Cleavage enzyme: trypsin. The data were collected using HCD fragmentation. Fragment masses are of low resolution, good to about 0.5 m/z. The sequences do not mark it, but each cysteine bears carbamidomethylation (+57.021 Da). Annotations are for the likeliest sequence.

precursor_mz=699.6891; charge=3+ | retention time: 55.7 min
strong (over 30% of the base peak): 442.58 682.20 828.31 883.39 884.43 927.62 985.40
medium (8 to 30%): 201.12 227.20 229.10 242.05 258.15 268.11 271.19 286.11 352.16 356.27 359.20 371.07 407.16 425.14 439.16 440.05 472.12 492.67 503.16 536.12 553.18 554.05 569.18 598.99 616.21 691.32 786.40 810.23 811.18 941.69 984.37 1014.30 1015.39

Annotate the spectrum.
503.16 = y5; 616.21 = y6; 786.40 = y8; 883.39 = y9; 442.58 = y9 2+; 492.67 = y10 2+; 985.40 = y18 2+; 1014.30 = b8; 425.14 = b4-NH3; 553.18 = b5-H2O; 682.20 = b6-NH3; 810.23 = b7-H2O; 828.31 = y15 2+ or b7

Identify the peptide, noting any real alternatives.
QPDTEQEWVTPGLLGDLAK
Reliability: secure

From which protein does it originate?
Disulfide bond formation protein D (bdbD, O32218), residues 136 to 154.